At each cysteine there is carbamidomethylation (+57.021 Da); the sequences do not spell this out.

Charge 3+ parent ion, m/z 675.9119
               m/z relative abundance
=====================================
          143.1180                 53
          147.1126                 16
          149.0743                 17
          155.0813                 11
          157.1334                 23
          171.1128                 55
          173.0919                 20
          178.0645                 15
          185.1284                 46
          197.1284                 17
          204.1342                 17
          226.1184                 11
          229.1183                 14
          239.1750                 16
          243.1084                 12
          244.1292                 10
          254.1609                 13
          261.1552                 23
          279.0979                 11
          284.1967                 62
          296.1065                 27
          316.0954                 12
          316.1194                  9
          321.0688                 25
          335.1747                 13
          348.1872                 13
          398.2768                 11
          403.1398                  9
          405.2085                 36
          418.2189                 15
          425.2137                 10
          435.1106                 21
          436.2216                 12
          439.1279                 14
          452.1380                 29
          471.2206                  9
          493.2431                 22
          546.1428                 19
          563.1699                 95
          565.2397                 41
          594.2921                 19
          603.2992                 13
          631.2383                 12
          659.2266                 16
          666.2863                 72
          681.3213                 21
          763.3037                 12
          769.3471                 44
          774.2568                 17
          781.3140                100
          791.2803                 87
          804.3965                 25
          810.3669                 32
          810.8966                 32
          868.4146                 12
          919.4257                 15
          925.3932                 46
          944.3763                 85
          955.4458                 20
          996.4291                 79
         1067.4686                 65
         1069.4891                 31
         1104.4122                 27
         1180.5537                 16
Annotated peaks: y1 +K 147.1126, y2 +N 261.1552, y3 +S 348.1872, y4 +G 405.2085, y5 +C 565.2397, y6 +T 666.2863, y7 +D 781.3140, y8 +Y 944.3763, y9 +C 1104.4122, b2 +CC 321.0688, b3 +N 435.1106, b4 +Q 563.1699, b6 +LD 791.2803, y2-17 244.1292, y7-18 763.3037, b4-17 546.1428, b5-17 659.2266, b6-17 774.2568, internal CNQ 403.1398, internal CYD 439.1279, internal NQLD 471.2206
Potential peptides:
1. CCNQLDMCYDTCGSNK - 0.99
Monoisotopic mass: 2024.7155 Da
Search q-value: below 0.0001
Species: Dicentrarchus labrax
Observed mass: 2024.714 Da
Order not shown by the fragments: L5-D6
Likely also present: GILAADESTGTMGK, charge 2, m/z 675.83; its peaks: b2 171.1128, y2 204.1342, b3 284.1967, y3 335.1747, y4 436.2216, y5 493.2431, y6 594.2921, y7 681.3213, y8 810.3669, y9 925.3932, y10 996.4291, y11 1067.4686, y12 1180.5537

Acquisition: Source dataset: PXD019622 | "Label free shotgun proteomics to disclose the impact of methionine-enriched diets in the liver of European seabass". This sample is of Dicentrarchus labrax origin. Recorded for this sample: material: liver; time: 85 days of feeding. Proteolysis was carried out with trypsin. The instrument used was Q Exactive.